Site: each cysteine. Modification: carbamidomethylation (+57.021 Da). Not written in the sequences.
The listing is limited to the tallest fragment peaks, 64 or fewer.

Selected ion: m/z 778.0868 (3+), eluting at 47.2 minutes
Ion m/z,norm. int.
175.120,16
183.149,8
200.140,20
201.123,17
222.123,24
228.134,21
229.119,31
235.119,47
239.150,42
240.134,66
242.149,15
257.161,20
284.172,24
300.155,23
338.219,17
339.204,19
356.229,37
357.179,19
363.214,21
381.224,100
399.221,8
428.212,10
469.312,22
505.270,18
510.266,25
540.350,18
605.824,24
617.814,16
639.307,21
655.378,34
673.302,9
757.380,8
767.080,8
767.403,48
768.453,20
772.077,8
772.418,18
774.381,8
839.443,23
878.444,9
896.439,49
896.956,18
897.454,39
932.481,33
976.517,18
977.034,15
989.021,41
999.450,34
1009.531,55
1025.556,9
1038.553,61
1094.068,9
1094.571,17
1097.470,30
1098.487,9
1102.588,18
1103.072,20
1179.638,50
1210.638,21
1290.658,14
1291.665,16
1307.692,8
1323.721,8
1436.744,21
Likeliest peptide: KQVLADLQEQGLLEKEEPHK
How sure: near certain, 99%
Alternatives: -
Elemental formula: C102H170N28O34; Mass error: -2.1 ppm; Bond coverage: 18 of 19; Species: Myxococcus xanthus; Observed mass: 2331.239 Da
Marked peaks:
200.140 QV-CO internal
201.123 DL-CO internal
228.134 QV internal
229.119 DL internal
235.119 PH internal
239.150 b2-H2O+
240.134 b2-NH3+
242.149 LQ internal
257.161 b2+
284.172 y2+
300.155 LAD internal
338.219 b3-H2O+
339.204 b3-NH3+
356.229 b3+
357.179 DLQ internal
363.214 y3-H2O+
381.224 y3+
399.221 VLAD internal
428.212 ADLQ internal
469.312 b4+
505.270 y8++
510.266 y4+
540.350 b5+
605.824 b11++
639.307 y5+
655.378 b6+
767.403 y6+
768.453 b7+
772.077 parent-H2O+++
772.418 parent-NH3+++
774.381 y13-NH3++
839.443 y14++
878.444 y7-H2O+
896.439 y7+
896.956 y15++
932.481 y16++
976.517 b17++
989.021 y17++
1009.531 y8+
1025.556 b9+
1038.553 y18++
1094.068 y19-NH3++
1094.571 y19-NH3++ isotope
1102.588 y19++
1179.638 y10+
1210.638 b11+
1290.658 y11-NH3+
1291.665 y11-NH3+ isotope
1307.692 y11+
1323.721 b12+
1436.744 y12+

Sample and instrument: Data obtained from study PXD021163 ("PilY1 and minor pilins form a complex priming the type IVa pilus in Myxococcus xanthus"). The biological source of the sample is Myxococcus xanthus DK 1622. Sample details: strain: DK1622 derivative. Proteolytic enzyme: trypsin. These spectra were measured on Q Exactive.